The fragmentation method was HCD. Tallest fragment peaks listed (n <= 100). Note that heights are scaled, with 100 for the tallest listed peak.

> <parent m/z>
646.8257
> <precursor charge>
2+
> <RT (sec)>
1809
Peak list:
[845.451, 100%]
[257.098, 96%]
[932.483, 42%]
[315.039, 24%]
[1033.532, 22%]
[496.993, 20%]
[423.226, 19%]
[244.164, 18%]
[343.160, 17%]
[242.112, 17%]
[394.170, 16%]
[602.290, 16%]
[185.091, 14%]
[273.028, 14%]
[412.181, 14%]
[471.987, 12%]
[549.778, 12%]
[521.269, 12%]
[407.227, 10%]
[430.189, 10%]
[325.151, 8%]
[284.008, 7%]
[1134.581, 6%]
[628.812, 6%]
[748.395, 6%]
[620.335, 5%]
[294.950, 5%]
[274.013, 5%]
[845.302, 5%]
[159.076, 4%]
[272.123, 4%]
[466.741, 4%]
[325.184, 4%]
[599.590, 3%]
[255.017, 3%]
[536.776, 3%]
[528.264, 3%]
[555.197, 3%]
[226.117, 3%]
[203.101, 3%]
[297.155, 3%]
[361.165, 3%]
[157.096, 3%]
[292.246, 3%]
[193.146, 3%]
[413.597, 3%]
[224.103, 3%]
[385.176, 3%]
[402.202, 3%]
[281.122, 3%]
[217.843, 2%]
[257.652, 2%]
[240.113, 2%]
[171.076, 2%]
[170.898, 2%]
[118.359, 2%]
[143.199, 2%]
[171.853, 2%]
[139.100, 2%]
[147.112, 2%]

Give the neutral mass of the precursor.
Result 1291.637 Da; calc: (m/z − 1.00728) × 2.

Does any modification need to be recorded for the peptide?
Modifications to report: none.

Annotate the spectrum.
mz,ion
147.11,y1
157.10,internal-SP-CO
159.08,b2
185.09,internal-SP
203.10,internal-TT
226.12,internal-PQ
242.11,b3-H2O
244.16,y2
325.18,internal-PQV
343.16,b4-H2O
361.17,b4
407.23,y3
423.23,y7 2+
430.19,b5-H2O
466.74,y8 2+
521.27,y4
602.29,internal-PQVNY
620.34,y5
748.40,y6
845.45,y7
932.48,y8
1033.53,y9
1134.58,y10

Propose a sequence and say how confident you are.
GTTTSPQVNYPK
Match confidence: near certain, 99%

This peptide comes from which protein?
Kallikrein-13 (KLK13, Q9UKR3), residues 163 to 174.

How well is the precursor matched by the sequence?
The expected m/z is 646.8277, making the error -3.1 ppm.